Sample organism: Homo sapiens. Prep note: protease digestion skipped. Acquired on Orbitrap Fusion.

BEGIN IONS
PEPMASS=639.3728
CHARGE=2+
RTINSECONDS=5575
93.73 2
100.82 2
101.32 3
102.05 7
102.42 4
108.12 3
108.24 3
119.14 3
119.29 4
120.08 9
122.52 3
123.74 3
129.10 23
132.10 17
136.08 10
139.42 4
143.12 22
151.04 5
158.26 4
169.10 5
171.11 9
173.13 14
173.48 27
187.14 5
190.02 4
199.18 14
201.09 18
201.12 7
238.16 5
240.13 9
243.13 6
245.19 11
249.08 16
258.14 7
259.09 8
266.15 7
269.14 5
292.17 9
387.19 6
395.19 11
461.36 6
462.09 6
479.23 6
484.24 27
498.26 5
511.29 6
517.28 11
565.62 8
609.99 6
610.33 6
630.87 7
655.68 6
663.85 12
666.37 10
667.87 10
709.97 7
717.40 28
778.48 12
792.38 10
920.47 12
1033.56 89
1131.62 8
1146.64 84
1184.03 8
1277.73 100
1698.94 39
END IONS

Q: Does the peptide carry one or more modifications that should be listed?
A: Nope.

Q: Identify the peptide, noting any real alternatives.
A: GLSLEEYKLIL (confident)

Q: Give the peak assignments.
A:
m/z 102.05: imm E
m/z 132.10: y1
m/z 136.08: imm Y
m/z 143.12: a2
m/z 171.11: b2
m/z 240.13: b3-H2O
m/z 245.19: y2
m/z 258.14: b3
m/z 517.28: b9++
m/z 778.48: y6
m/z 792.38: b7
m/z 920.47: b8
m/z 1033.56: b9
m/z 1146.64: b10
m/z 1277.73: precursor

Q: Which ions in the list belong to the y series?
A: y1, y2 and y6.